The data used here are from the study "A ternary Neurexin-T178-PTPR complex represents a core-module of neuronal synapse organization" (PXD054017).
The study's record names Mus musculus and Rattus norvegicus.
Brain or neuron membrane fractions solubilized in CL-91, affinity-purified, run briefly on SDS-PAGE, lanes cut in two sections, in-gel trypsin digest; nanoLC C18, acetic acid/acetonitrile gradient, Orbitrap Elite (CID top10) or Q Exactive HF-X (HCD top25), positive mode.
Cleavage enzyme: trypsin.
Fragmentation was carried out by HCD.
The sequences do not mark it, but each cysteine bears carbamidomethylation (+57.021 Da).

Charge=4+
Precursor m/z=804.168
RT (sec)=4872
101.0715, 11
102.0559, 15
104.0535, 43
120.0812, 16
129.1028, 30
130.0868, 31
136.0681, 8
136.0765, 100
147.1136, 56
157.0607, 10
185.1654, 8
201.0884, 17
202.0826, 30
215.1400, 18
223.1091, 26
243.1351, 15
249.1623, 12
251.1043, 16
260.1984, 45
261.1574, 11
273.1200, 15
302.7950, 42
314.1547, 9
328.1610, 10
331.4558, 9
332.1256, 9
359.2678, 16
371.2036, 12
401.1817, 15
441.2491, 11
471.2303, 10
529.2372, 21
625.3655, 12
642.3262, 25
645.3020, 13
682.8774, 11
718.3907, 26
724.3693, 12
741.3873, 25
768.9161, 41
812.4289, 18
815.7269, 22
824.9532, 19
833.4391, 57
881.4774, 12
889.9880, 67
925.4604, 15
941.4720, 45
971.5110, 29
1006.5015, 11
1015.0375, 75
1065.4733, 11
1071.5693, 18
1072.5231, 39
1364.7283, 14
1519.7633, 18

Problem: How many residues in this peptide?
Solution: It has 28 residues.

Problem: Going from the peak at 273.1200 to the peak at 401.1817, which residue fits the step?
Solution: For a gap of 128.0617, the match is glutamine (Q), with residue mass 128.0586.

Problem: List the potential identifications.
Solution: SNAQQIVAEMLSYLETADYSIREEIVLK
Match confidence: near certain, 99%

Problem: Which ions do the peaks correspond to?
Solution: [(136.0765, "Imm-Y"), (1015.0375, "y17^2"), (889.9880, "y15^2"), (833.4391, "y14^2"), (147.1136, "y1"), (941.4720, "b9"), (260.1984, "y2"), (104.0535, "Imm-M"), (768.9161, "y13^2"), (1072.5231, "b10"), (130.0868, "y1-17"), (202.0826, "b2"), (129.1028, "y1-18"), (971.5110, "y16^2"), (718.3907, "y12^2"), (223.1091, "internal-SY-28"), (741.3873, "b7"), (642.3262, "b6"), (529.2372, "b5"), (1071.5693, "y18^2"), (812.4289, "b8"), (215.1400, "internal-LE-28"), (201.0884, "internal-AE"), (359.2678, "y3"), (251.1043, "internal-SY"), (243.1351, "internal-LE"), (102.0559, "Imm-E"), (401.1817, "b4"), (273.1200, "b3"), (1364.7283, "y11"), (724.3693, "b7-17"), (625.3655, "y10^2"), (881.4774, "y15-17^2"), (101.0715, "Imm-Q"), (441.2491, "internal-AQQI"), (1006.5015, "y17-17^2"), (682.8774, "y11^2"), (328.1610, "internal-AQQ")]

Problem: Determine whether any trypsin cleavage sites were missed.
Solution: 1 altogether: after R22.